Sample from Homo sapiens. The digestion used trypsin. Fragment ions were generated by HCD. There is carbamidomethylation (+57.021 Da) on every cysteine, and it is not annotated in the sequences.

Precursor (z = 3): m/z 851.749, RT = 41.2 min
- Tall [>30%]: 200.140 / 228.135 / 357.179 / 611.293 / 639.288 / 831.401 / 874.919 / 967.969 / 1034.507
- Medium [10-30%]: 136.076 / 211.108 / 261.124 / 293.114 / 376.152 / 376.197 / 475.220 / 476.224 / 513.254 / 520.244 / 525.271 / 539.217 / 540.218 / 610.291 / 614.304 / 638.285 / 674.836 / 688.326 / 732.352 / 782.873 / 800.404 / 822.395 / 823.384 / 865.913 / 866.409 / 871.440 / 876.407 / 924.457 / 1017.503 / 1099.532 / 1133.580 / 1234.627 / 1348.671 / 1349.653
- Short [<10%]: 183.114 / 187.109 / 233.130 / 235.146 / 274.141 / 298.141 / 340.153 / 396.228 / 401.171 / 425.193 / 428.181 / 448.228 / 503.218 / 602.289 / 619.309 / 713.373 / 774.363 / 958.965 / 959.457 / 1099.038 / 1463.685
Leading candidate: NLEYVSVSPTN[Deamidated]NTVYASVTHSNR
How sure: highly likely
Could also be: NLEYVSVSPTNN[Deamidated]TVYASVTHSNR (less likely)
The site of the modification is ambiguous.
Mods: deamidation on N11
Molecular formula: C109H169N31O40
Calculated monoisotopic mass: 2552.2143 Da
Bonds covered: 19 of 22
Source protein: SLAM family member 6 (SLAMF6, Q96DU3)
Order taken from the database: N1-L2, S21-R23
Fragment matches for the first candidate: 136.076 [Y immonium] | 187.109 [int(VS)] | 200.140 [a2] | 211.108 [b2-NH3] | 228.135 [b2] | 274.141 [int(SVS)] | 293.114 [int(EY)] | 340.153 [b3-NH3] | 357.179 [b3] | 376.197 [y3] | 401.171 [int(SPTN[Deamidated])] | 428.181 [int(PTN[Deamidated]N)] | 503.218 [b4-NH3] | 513.254 [y4] | 520.244 [b4] | 602.289 [b5-NH3] | 614.304 [y5] | 619.309 [b5] | 674.836 [y12 2+] | 688.326 [b6-H2O] | 713.373 [y6] | 732.352 [y13 2+] | 774.363 [y14-NH3 2+] | 782.873 [y14 2+] | 800.404 [y7] | 822.395 [y15-H2O 2+] | 831.401 [y15 2+] | 865.913 [y16-H2O 2+] | 866.409 [y16-NH3 2+] | 871.440 [y8] | 874.919 [y16 2+] | 924.457 [y17 2+] | 958.965 [y18-H2O 2+] | 959.457 [y18-NH3 2+] | 967.969 [y18 2+] | 1017.503 [y19 2+] | 1034.507 [y9] | 1099.038 [y20 2+] | 1099.532 [y20 2+ isotope] | 1133.580 [y10] | 1234.627 [y11] | 1348.671 [y12] | 1463.685 [y13]